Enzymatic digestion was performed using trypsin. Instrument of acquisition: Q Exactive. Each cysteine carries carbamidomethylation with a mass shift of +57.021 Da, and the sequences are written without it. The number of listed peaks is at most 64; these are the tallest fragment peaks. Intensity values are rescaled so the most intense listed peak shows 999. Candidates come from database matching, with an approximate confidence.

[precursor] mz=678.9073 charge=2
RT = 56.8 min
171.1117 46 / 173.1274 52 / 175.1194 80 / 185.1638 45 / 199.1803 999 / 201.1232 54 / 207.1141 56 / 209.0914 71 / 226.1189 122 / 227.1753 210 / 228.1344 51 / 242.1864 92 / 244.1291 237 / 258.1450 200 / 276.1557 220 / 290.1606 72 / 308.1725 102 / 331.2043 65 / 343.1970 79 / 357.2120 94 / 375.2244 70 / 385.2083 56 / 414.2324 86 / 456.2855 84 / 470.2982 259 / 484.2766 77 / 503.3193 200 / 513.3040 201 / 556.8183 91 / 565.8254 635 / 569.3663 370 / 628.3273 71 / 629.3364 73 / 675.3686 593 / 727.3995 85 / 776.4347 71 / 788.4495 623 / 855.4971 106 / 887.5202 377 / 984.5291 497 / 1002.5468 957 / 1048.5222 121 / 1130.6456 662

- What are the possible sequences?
  LIKDVLGDKVEK
P(correct): 0.99

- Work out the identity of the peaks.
  y2 at 276.16, y3 at 375.22, y4 at 503.32, y6 at 675.37, y7 at 788.45, y8 at 887.52, y9 at 1002.55, y10 at 1130.65, y10²⁺ at 565.83, b2 at 227.18, b4 at 470.30, b5 at 569.37, y2-H2O at 258.15, y3-H2O at 357.21, y9-H2O at 984.53, y10-H2O²⁺ at 556.82, a2 at 199.18, int(LG) at 171.11, int(IK) at 242.19, int(KD) at 244.13, int(KDV) at 343.20, int(DVLG) at 385.21, int(LGDK) at 414.23, int(IKDV) at 456.29

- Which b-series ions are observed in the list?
  b2, b4 and b5.